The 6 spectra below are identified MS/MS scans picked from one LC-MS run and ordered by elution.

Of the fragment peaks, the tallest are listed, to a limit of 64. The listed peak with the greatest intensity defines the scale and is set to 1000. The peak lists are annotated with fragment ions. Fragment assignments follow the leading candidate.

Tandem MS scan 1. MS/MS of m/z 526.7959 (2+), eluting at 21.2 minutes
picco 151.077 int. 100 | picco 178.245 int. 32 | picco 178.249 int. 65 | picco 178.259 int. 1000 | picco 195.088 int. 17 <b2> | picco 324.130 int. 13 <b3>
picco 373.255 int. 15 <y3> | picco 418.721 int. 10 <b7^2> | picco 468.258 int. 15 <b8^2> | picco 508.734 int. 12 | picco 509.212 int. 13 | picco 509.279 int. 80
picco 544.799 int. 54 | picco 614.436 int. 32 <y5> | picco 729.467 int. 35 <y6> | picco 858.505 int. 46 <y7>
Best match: GHEDKIRVV (very likely, 90%)
Explained intensity: 12% | Backbone bonds with an ion: 6 of 8 | Precursor neutral mass: 1051.577 Da

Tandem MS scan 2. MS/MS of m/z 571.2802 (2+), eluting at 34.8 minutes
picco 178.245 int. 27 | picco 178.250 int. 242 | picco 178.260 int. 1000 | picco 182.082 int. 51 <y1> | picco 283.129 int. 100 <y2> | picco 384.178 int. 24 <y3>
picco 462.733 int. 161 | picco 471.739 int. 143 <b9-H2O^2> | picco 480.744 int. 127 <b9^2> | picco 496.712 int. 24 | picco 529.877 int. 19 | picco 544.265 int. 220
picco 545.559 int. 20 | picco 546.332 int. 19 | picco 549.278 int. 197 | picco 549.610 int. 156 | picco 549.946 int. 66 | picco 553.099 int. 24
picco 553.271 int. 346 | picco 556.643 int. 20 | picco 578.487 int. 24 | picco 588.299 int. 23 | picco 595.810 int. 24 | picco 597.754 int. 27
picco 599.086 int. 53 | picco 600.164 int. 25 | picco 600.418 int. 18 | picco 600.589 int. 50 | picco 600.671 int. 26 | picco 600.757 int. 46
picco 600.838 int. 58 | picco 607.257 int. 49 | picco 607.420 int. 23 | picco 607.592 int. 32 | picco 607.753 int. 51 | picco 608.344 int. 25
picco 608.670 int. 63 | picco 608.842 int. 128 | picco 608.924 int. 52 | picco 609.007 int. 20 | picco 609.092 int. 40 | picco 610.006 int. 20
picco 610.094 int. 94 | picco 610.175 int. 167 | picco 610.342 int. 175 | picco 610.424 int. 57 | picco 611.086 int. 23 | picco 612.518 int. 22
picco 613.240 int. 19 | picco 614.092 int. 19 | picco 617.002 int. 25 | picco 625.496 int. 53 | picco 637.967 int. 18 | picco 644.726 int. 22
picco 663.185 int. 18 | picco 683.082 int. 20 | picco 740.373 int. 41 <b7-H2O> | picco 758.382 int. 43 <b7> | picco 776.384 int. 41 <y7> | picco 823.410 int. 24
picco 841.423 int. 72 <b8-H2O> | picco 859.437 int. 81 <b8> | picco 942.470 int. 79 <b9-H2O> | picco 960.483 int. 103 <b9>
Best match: EVHPPPTTTY (very likely, 90%)
Explained intensity: 18% | Backbone bonds with an ion: 4 of 9 | Precursor neutral mass: 1140.546 Da

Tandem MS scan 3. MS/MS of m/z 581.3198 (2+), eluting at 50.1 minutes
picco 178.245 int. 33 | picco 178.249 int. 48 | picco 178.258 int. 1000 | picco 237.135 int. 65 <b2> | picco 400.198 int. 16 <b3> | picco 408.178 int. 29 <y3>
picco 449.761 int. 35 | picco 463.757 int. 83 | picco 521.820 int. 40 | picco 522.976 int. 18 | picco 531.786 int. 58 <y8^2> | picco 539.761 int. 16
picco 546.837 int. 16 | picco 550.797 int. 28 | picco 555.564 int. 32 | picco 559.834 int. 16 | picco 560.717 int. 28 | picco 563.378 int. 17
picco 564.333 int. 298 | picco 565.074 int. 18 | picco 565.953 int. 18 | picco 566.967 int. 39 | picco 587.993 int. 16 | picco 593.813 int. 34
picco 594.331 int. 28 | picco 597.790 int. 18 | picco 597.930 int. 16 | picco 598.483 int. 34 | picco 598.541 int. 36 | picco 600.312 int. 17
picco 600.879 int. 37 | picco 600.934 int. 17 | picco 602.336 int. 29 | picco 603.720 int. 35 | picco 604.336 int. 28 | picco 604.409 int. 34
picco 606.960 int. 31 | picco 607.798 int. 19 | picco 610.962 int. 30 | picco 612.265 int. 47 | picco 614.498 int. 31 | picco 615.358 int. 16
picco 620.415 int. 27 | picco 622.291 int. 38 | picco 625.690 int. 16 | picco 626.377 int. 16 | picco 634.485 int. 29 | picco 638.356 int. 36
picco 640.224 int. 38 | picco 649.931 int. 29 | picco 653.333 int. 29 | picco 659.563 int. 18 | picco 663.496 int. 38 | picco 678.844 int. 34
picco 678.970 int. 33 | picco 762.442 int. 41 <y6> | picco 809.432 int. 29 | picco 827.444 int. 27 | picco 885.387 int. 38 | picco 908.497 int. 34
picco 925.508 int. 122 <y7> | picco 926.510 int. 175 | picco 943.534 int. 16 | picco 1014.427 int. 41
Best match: VHYLKLPEY (very likely, 90%)
Explained intensity: 10% | Backbone bonds with an ion: 4 of 8 | Precursor neutral mass: 1160.625 Da

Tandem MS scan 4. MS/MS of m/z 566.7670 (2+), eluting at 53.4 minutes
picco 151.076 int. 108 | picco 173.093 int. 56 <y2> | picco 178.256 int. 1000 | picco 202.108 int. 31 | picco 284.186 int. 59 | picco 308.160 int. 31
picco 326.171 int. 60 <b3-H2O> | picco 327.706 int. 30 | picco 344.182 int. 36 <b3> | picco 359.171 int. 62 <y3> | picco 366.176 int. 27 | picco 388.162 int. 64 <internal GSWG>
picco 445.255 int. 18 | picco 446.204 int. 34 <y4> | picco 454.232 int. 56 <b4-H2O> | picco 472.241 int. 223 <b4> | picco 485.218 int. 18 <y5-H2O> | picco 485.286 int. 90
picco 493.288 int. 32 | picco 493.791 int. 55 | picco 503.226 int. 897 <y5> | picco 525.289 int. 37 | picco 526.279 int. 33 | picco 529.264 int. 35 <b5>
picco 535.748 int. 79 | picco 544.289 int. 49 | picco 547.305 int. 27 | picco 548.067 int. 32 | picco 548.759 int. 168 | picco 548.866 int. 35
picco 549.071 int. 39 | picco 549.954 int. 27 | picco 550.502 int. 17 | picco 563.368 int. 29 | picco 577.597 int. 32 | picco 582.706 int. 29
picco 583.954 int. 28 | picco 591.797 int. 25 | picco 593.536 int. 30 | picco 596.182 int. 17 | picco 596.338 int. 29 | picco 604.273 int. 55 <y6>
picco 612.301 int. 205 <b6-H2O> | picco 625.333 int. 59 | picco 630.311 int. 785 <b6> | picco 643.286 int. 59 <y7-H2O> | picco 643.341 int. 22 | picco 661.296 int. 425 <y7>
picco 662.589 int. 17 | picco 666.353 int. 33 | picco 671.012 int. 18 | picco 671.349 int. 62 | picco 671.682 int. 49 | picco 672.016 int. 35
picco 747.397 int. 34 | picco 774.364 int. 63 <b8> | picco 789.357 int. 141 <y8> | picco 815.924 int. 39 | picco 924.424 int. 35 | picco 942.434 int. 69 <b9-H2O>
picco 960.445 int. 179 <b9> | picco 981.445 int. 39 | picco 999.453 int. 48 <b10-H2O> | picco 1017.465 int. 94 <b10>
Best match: ETIQGTGSWGP (near certain, 99%)
Explained intensity: 58% | Backbone bonds with an ion: 8 of 10 | Precursor neutral mass: 1131.519 Da

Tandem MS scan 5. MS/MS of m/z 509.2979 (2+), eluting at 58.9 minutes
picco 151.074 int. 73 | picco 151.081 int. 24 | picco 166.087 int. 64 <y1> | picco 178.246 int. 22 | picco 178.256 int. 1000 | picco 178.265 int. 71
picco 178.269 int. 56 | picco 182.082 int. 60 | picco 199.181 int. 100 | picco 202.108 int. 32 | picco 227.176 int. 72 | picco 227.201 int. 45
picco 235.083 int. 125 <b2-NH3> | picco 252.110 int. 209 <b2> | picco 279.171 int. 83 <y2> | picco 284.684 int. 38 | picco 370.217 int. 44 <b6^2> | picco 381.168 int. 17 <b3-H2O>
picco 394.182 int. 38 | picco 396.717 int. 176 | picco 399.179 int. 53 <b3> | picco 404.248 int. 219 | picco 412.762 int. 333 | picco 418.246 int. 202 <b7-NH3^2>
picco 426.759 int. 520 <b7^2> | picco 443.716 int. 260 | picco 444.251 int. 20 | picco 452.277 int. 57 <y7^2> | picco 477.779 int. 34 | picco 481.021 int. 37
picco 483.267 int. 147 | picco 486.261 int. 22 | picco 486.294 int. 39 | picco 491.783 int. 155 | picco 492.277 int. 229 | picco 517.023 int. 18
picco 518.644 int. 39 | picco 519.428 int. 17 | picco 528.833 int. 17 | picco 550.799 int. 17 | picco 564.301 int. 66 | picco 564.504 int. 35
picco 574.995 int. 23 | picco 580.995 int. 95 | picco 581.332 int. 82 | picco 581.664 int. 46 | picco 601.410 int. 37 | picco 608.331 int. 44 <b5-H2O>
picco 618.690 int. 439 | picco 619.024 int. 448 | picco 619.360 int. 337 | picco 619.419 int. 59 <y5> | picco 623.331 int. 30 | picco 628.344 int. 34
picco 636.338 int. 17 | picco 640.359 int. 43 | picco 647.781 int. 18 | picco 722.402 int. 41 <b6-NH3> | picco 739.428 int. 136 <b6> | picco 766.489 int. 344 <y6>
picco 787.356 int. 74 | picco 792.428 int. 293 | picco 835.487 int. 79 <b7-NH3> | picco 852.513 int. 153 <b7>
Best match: NHFKVLIF (near certain, 98%)
Explained intensity: 29% | Backbone bonds with an ion: 5 of 7 | Precursor neutral mass: 1016.581 Da

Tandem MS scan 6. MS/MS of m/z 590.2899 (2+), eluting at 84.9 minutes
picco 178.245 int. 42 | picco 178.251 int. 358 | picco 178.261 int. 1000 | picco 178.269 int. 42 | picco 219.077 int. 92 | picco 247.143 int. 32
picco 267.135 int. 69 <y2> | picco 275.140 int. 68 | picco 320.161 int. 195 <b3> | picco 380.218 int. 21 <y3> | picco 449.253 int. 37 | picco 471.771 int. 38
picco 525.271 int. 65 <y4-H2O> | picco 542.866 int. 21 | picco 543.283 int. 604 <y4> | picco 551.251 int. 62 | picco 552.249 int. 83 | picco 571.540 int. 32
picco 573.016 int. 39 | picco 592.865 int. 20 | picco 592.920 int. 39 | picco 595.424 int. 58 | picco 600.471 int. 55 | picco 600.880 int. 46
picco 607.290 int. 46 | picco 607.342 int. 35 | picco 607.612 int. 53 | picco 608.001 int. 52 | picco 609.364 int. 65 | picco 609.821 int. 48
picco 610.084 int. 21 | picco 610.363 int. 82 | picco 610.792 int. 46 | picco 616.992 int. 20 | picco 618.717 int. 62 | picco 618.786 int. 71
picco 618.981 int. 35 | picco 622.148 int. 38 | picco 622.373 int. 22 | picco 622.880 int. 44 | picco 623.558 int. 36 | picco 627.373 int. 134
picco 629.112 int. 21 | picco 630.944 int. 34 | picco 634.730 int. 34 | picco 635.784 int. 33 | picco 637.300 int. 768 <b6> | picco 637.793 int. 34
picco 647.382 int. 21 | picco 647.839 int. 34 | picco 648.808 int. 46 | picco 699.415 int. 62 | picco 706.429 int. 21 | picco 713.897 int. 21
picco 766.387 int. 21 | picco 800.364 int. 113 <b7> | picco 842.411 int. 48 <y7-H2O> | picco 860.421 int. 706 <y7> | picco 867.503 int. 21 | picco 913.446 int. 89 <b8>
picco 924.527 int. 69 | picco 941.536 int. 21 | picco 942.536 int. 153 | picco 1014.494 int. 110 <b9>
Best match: GVYPGYYLTF (near certain, 99%)
Explained intensity: 43% | Backbone bonds with an ion: 5 of 9 | Precursor neutral mass: 1178.565 Da

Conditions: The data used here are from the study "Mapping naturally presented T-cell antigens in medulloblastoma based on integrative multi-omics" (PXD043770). Sample source (organism): Homo sapiens. Sample conditions: material: brain tumor tissue; clinical group: medulloblastoma; extract: HLA class I immunoprecipitation (W6/32). The experiment did not involve protease digestion of the sample. Spectra from Orbitrap Fusion Lumos, fragmentation method CID.